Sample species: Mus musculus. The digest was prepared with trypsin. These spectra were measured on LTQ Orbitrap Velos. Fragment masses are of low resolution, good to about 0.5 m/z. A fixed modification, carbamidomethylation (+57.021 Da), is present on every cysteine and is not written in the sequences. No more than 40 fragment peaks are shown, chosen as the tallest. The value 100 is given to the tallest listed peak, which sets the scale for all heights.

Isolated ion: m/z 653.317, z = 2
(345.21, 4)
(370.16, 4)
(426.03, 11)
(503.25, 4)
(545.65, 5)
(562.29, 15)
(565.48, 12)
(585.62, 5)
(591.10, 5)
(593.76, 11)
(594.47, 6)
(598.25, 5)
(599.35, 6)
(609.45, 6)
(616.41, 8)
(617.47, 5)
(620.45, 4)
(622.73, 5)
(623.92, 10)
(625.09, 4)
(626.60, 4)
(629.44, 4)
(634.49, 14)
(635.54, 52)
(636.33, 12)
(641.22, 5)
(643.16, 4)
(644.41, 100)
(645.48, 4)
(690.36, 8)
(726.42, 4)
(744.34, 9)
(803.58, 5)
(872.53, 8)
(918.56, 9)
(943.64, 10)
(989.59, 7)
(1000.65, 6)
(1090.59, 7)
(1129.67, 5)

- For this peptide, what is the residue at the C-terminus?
  Threonine (T)

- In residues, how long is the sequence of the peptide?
  13 residues in total.

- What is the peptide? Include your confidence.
  NTTADLQKAGEGT, probability 99%

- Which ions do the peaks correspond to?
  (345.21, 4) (y4-H2O)
(370.16, 4) (b4-H2O)
(426.03, 11) (n/a)
(503.25, 4) (b5)
(545.65, 5) (n/a)
(562.29, 15) (y6)
(565.48, 12) (b11++)
(585.62, 5) (n/a)
(591.10, 5) (n/a)
(593.76, 11) (n/a)
(594.47, 6) (n/a)
(598.25, 5) (n/a)
(599.35, 6) (b6-NH3)
(609.45, 6) (n/a)
(616.41, 8) (b6)
(617.47, 5) (n/a)
(620.45, 4) (n/a)
(622.73, 5) (n/a)
(623.92, 10) (n/a)
(625.09, 4) (n/a)
(626.60, 4) (n/a)
(629.44, 4) (n/a)
(634.49, 14) (n/a)
(635.54, 52) (n/a)
(636.33, 12) (n/a)
(641.22, 5) (n/a)
(643.16, 4) (n/a)
(644.41, 100) (precursor-H2O++)
(645.48, 4) (n/a)
(690.36, 8) (y7)
(726.42, 4) (b7-H2O)
(744.34, 9) (b7)
(803.58, 5) (y8)
(872.53, 8) (b8)
(918.56, 9) (y9)
(943.64, 10) (b9)
(989.59, 7) (y10)
(1000.65, 6) (b10)
(1090.59, 7) (y11)
(1129.67, 5) (b11)

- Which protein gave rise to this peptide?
  Hepatoma-derived growth factor-related protein 3 (Hdgfl3, Q9JMG7), residues 190 to 202.

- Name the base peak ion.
  The ion precursor-H2O++ accounts for m/z 644.41: the whole peptide after loss of water.